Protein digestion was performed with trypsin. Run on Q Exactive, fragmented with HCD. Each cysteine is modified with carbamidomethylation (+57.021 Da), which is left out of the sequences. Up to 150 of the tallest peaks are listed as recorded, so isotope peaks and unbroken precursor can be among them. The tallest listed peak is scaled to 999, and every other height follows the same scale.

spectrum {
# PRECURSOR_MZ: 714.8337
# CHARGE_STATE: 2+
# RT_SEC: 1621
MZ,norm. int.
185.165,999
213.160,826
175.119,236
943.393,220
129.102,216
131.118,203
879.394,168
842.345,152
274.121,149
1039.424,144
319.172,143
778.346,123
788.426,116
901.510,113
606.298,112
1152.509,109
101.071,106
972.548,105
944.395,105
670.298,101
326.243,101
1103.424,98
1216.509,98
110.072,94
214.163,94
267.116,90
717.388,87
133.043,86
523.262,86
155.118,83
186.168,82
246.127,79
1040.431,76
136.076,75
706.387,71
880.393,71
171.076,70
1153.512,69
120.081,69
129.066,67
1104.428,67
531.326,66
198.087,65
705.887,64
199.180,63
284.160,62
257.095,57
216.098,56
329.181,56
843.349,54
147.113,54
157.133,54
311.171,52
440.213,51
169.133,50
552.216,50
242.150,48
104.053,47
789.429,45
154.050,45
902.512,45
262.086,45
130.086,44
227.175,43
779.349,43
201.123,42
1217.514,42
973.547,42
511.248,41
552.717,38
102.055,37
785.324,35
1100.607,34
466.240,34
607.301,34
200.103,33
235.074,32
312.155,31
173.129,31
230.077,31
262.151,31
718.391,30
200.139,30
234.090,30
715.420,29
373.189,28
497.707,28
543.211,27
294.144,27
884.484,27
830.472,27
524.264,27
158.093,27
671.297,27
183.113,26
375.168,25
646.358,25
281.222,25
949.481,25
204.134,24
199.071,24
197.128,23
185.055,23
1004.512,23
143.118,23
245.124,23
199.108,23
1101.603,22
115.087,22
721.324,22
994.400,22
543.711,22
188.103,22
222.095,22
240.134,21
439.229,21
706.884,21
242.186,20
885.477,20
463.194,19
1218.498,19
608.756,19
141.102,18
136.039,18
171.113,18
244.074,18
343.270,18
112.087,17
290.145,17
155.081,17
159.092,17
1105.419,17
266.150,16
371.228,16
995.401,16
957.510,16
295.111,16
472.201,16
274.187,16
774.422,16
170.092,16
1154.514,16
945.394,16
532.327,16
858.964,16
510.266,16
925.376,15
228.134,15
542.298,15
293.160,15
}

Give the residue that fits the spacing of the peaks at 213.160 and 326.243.
The spacing of 113.083 matches leucine or isoleucine (L/I), whose residue mass is 113.084.

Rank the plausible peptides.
{"VILCTGDM(ox)GFGSR": "confident"}

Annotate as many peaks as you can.
imm. M = 104.053; imm. R-NH3 = 112.087; imm. F = 120.081; imm. C(cam) = 133.043; y1-NH3 = 158.093; y1 = 175.119; a2 = 185.165; a2 13C = 186.168; IL-CO internal = 199.180; b2 = 213.160; b2 13C = 214.163; IL internal = 227.175; CT-CO internal = 234.090; CT-H2O internal = 244.074; y2-NH3 = 245.124; LC-CO internal = 246.127; CT internal = 262.086; y2 = 262.151; LC internal = 274.121; y3 = 319.172; b3 = 326.243; LCT internal = 375.168; y9-H2O++ = 463.194; y4 = 466.240; y9++ = 472.201; y5 = 523.262; y5 13C = 524.264; y10-H2O++ = 543.211; y10-H2O++ 13C = 543.711; y10++ = 552.216; y10++ 13C = 552.717; y6-CH4SO = 606.298; y6-CH4SO 13C = 607.301; y11++ = 608.756; y6 = 670.298; y6 13C = 671.297; y7-CH4SO = 721.324; y8-CH4SO = 778.346; y8-CH4SO 13C = 779.349; y7 = 785.324; y8 = 842.345; y8 13C = 843.349; y9-CH4SO = 879.394; y9-CH4SO 13C = 880.393; y9-H2O = 925.376; y9 = 943.393; y9 13C = 944.395; y9 13C2 = 945.394; y10-CH4SO = 1039.424; y10-CH4SO 13C = 1040.431; y10 = 1103.424; y10 13C = 1104.428; y11-CH4SO = 1152.509; y11-CH4SO 13C = 1153.512; y11-CH4SO 13C2 = 1154.514; y11 = 1216.509; y11 13C = 1217.514

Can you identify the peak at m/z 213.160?
m/z 213.160 is labelled b2, which refers to the first 2 residues (VI), charge 1+.

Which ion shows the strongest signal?
Peak m/z 185.165 -> a2: the first 2 residues (VI), charge 1+, minus CO.

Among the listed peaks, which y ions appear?
y1, y2, y3, y4, y5, y6, y7, y8, y9, y10 and y11.

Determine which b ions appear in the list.
b2 and b3.